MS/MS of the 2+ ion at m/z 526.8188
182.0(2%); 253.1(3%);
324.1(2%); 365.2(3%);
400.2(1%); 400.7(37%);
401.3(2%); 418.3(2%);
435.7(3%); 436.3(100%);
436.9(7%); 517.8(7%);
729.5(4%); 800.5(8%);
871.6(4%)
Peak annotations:
182.0: y1 +Y
253.1: y2 +A
324.1: y3 +A
418.3: b1 +(tmtpro)-L
729.5: b4 +PTI
800.5: b5 +A
871.6: b6 +A
517.8: precursor-H2O++
ID: (tmtpro)-LPTIAAY
Est. probability: 0.99
Alternatives: -
Modifications: a TMTpro tag on the N-terminus | Formula: C44[13C]7H82N8[15N]2O13 | Theoretical neutral mass: 1051.6238 Da | Matched intensity: 17% | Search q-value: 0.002 | Measured neutral mass: 1051.623 Da

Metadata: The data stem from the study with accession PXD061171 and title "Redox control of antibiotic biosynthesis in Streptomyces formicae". Sample species: Streptomyces formicae. Experimental condition: material: whole-cell biomass; medium: SFM agar; time: 5 days growth. Protease for the digest: trypsin. Instrument = Orbitrap Eclipse; fragmentation = CID. Fragment tolerance: 0.5 m/z.